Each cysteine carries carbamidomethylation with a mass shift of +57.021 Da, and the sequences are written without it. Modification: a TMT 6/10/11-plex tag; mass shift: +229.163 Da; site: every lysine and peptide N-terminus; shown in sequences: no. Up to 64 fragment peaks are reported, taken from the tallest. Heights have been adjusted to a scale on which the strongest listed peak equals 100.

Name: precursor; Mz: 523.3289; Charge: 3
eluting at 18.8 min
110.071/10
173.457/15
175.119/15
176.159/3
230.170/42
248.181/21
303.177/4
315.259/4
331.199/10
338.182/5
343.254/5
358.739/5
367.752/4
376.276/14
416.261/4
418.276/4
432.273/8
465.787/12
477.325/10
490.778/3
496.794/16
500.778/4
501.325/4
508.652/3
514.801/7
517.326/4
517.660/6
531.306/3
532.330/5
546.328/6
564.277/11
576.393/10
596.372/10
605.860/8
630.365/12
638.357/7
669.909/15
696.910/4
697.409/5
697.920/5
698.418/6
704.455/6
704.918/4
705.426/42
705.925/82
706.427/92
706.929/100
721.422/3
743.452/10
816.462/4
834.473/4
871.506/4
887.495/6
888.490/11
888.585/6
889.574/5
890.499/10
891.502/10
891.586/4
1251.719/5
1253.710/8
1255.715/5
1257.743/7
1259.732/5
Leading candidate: FKEEVTK
Probability correct: 99%
Next best: n/a
PTMs: only the fixed ones
Chemical formula: C64[13C]12H125N12[15N]3O19
Theoretical neutral mass: 1566.9590 Da
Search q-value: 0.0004
Observed mass: 1566.965 Da
Stretches of unproven order: none
Interpreted peaks:
110.071/10 none
173.457/15 none
175.119/15 none
176.159/3 none
230.170/42 whole tag
248.181/21 none
303.177/4 none
315.259/4 none
331.199/10 none
338.182/5 none
343.254/5 none
358.739/5 none
367.752/4 b2 2+
376.276/14 y1
416.261/4 none
418.276/4 none
432.273/8 b3 2+
465.787/12 none
477.325/10 y2
490.778/3 none
496.794/16 b4 2+
500.778/4 none
501.325/4 none
508.652/3 none
514.801/7 none
517.326/4 prec-H2O 3+
517.660/6 prec-H2O 3+ 13C
531.306/3 none
532.330/5 none
546.328/6 b5 2+
564.277/11 none
576.393/10 y3
596.372/10 y6 2+
605.860/8 none
630.365/12 none
638.357/7 none
669.909/15 none
696.910/4 none
697.409/5 none
697.920/5 none
698.418/6 none
704.455/6 none
704.918/4 none
705.426/42 none
705.925/82 none
706.427/92 none
706.929/100 none
721.422/3 none
743.452/10 none
816.462/4 y5-H2O
834.473/4 y5
871.506/4 none
887.495/6 none
888.490/11 none
888.585/6 none
889.574/5 none
890.499/10 none
891.502/10 none
891.586/4 none
1251.719/5 none
1253.710/8 none
1255.715/5 none
1257.743/7 none
1259.732/5 none

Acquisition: The analysed material came from Homo sapiens. The sample: material: sperm from semen; clinical group: normal. Enzymatic digestion was performed using trypsin. Instrument and fragmentation method: Orbitrap Fusion, HCD.